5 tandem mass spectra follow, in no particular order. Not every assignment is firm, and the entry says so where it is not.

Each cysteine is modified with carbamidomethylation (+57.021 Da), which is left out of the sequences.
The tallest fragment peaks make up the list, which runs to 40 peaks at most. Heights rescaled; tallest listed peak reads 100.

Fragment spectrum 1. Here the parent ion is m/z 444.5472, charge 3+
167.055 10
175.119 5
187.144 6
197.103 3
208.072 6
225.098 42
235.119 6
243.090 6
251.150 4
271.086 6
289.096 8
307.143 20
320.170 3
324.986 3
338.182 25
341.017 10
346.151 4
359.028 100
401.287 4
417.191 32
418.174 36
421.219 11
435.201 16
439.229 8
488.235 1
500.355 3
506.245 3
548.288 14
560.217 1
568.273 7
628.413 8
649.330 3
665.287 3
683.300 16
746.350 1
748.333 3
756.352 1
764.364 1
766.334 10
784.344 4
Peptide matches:
  SHLTEDTIQCK	0.99
Bonds covered: 8 of 10
Protein: Complement factor H (LOC106595673, A0ABM3CBC1)
Peptide ends: one end was not made by the enzyme
Fragment ions:
167.055 10 ?
175.119 5 ?
187.144 6 ?
197.103 3 a2
208.072 6 ?
225.098 42 b2
235.119 6 ?
243.090 6 ?
251.150 4 internal HL
271.086 6 ?
289.096 8 internal QC
307.143 20 y2
320.170 3 b3-H2O
324.986 3 ?
338.182 25 b3
341.017 10 ?
346.151 4 ?
359.028 100 ?
401.287 4 ?
417.191 32 y3-H2O
418.174 36 y3-NH3
421.219 11 b4-H2O
435.201 16 y3
439.229 8 b4
488.235 1 ?
500.355 3 ?
506.245 3 ?
548.288 14 y4
560.217 1 ?
568.273 7 b5
628.413 8 ?
649.330 3 y5
665.287 3 b6-H2O
683.300 16 b6
746.350 1 y6-H2O
748.333 3 ?
756.352 1 a7
764.364 1 y6
766.334 10 b7-H2O
784.344 4 b7

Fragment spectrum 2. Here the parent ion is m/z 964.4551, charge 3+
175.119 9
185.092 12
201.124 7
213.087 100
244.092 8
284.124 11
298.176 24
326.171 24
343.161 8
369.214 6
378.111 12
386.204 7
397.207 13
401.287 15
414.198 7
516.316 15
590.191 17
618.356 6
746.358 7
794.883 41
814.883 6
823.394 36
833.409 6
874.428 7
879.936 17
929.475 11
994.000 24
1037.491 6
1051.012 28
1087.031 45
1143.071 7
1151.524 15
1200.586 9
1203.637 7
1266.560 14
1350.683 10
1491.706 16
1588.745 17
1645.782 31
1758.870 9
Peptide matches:
  CYAPDIAN(deam)GAVIGPPKDNYNEDDILR	0.70
Fragment ions:
175.119 9 y1
185.092 12 internal PD-CO
201.124 7 ?
213.087 100 internal PD
244.092 8 internal NE
284.124 11 internal APD
298.176 24 ?
326.171 24 internal PDI
343.161 8 internal N(deam)GAV
369.214 6 ?
378.111 12 ?
386.204 7 ?
397.207 13 internal APDI
401.287 15 y3
414.198 7 ?
516.316 15 y4
590.191 17 ?
618.356 6 ?
746.358 7 y12++
794.883 41 y13++
814.883 6 y14-NH3++
823.394 36 y14++
833.409 6 ?
874.428 7 y7
879.936 17 y15++
929.475 11 y16++
994.000 24 ?
1037.491 6 y8
1051.012 28 y19++
1087.031 45 ?
1143.071 7 y21++
1151.524 15 y9
1200.586 9 y22++
1203.637 7 ?
1266.560 14 y10
1350.683 10 ?
1491.706 16 y12
1588.745 17 y13
1645.782 31 y14
1758.870 9 y15

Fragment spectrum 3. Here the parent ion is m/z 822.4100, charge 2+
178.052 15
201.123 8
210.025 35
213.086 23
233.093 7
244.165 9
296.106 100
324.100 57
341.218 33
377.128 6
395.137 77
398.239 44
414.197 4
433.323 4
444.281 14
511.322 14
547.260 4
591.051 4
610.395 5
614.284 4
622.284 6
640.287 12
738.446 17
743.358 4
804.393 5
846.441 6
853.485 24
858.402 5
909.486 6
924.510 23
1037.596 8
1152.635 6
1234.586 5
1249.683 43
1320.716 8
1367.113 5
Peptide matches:
  CYAPDIAN(deam)GAVIGPPK	0.99
Bonds covered: 12 of 15
Protein: Complement factor H (LOC106595673, A0ABM3CBC1)
Fragment ions:
178.052 15 ?
201.123 8 ?
210.025 35 ?
213.086 23 internal PD
233.093 7 ?
244.165 9 y2
296.106 100 a2
324.100 57 b2
341.218 33 y3
377.128 6 b3-H2O
395.137 77 b3
398.239 44 y4
414.197 4 ?
433.323 4 ?
444.281 14 ?
511.322 14 y5
547.260 4 ?
591.051 4 ?
610.395 5 y6
614.284 4 ?
622.284 6 ?
640.287 12 ?
738.446 17 y8
743.358 4 ?
804.393 5 ?
846.441 6 ?
853.485 24 y9
858.402 5 ?
909.486 6 ?
924.510 23 y10
1037.596 8 y11
1152.635 6 y12
1234.586 5 ?
1249.683 43 y13
1320.716 8 y14
1367.113 5 ?

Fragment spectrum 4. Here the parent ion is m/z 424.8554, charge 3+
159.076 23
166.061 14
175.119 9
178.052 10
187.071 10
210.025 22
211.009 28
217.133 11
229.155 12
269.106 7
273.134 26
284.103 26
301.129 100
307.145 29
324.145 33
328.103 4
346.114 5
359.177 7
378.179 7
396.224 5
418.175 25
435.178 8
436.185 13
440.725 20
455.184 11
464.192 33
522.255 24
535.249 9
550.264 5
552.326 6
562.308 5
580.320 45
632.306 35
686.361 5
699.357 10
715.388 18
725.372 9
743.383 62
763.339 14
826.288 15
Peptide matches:
  GEWHMPVECK	0.99
Bonds covered: 6 of 9
Protein: Complement factor H (LOC106595673, A0ABM3CBC1)
Peptide ends: one end was not made by the enzyme
Fragment ions:
159.076 23 a2
166.061 14 ?
175.119 9 ?
178.052 10 ?
187.071 10 b2
210.025 22 ?
211.009 28 ?
217.133 11 ?
229.155 12 ?
269.106 7 ?
273.134 26 ?
284.103 26 ?
301.129 100 ?
307.145 29 y2
324.145 33 ?
328.103 4 ?
346.114 5 ?
359.177 7 ?
378.179 7 ?
396.224 5 ?
418.175 25 y3-H2O
435.178 8 ?
436.185 13 y3
440.725 20 ?
455.184 11 internal WHM
464.192 33 ?
522.255 24 ?
535.249 9 y4
550.264 5 ?
552.326 6 ?
562.308 5 ?
580.320 45 ?
632.306 35 y5
686.361 5 ?
699.357 10 ?
715.388 18 ?
725.372 9 ?
743.383 62 ?
763.339 14 y6
826.288 15 ?

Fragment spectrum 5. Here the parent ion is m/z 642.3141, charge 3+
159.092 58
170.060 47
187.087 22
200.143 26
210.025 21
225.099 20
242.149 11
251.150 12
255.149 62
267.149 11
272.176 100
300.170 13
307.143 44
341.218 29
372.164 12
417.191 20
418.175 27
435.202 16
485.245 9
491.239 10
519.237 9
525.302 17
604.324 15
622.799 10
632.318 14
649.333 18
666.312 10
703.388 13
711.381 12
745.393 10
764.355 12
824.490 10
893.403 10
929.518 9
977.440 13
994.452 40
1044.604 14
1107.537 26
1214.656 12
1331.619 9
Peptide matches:
  WIFFSHLTEDTIQCK	0.99
Bonds covered: 10 of 14
Protein: Complement factor H (LOC106595673, A0ABM3CBC1)
Peptide ends: one end was not made by the enzyme
Fragment ions:
159.092 58 imm W
170.060 47 ?
187.087 22 ?
200.143 26 ?
210.025 21 ?
225.099 20 internal SH
242.149 11 internal IQ
251.150 12 internal HL
255.149 62 ?
267.149 11 ?
272.176 100 a2
300.170 13 b2
307.143 44 y2
341.218 29 ?
372.164 12 internal FSH
417.191 20 y3-H2O
418.175 27 y3-NH3
435.202 16 y3
485.245 9 ?
491.239 10 ?
519.237 9 internal FFSH
525.302 17 ?
604.324 15 ?
622.799 10 y10++
632.318 14 ?
649.333 18 y5
666.312 10 y11++
703.388 13 ?
711.381 12 ?
745.393 10 ?
764.355 12 y6
824.490 10 ?
893.403 10 y7
929.518 9 ?
977.440 13 ?
994.452 40 y8
1044.604 14 ?
1107.537 26 y9
1214.656 12 ?
1331.619 9 y11

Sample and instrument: Biological source: Salmo salar. enzyme=trypsin. Measured on Q Exactive.